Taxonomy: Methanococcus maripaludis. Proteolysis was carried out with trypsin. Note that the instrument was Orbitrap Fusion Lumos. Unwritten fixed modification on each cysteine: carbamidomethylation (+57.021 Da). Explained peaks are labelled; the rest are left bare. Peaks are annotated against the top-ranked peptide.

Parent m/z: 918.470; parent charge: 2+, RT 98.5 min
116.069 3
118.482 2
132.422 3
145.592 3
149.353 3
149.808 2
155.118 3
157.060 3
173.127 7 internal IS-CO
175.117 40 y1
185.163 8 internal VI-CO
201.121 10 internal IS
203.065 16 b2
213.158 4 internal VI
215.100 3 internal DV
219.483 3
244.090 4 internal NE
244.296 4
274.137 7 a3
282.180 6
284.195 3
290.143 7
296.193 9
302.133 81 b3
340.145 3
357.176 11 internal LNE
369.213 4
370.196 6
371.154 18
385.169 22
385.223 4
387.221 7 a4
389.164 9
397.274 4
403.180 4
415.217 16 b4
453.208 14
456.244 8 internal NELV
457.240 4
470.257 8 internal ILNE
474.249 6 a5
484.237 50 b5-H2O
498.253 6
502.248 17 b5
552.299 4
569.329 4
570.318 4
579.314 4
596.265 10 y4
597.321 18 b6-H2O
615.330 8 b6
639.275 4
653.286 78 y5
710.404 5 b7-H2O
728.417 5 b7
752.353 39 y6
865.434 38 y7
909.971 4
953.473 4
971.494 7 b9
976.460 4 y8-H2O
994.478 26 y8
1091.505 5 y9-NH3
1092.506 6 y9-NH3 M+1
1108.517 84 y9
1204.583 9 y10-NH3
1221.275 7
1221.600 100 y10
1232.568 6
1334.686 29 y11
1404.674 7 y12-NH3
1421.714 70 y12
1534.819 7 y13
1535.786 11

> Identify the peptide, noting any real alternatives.
SDVISILNELVGEYER (prob. 99%)